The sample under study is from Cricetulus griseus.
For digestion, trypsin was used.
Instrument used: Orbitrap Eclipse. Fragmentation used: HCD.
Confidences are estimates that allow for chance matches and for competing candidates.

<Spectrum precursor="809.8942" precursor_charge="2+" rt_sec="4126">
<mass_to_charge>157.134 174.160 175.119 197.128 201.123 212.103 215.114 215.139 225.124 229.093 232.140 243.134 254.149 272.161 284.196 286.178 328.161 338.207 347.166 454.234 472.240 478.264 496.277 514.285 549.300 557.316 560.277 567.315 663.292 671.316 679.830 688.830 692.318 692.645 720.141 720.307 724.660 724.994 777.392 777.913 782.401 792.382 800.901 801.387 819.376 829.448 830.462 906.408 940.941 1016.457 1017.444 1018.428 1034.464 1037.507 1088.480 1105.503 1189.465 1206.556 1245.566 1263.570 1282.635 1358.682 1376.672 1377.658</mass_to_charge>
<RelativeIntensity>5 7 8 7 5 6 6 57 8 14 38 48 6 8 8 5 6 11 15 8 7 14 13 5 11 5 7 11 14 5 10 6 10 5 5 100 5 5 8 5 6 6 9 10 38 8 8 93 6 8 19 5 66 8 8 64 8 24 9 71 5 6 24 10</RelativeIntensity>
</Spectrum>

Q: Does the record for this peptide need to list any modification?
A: None to report.

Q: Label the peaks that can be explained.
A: 175.119 [y1], 232.140 [y2], 347.166 [y3], 560.277 [y5], 663.292 [y6], 720.307 [y7], 819.376 [y8], 906.408 [y9], 1034.464 [y10], 1105.503 [y11], 1206.556 [y12], 1263.570 [y13], 688.830 [y14++], 243.134 [b2], 514.285 [b5], 215.114 [y2-NH3], 1016.457 [y10-H2O], 1017.444 [y10-NH3], 1088.480 [y11-NH3], 1245.566 [y13-H2O], 679.830 [y14-H2O++], 225.124 [b2-H2O], 338.207 [b3-H2O], 496.277 [b5-H2O], 567.315 [b6-H2O], 782.401 [b8-H2O], 215.139 [a2], 801.387 [precursor-NH3++], 254.149 [int LGT-H2O], 272.161 [int LGT], 284.196 [int ILG]

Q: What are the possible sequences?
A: EILGTAQSVGCNVDGR
How sure: 0.99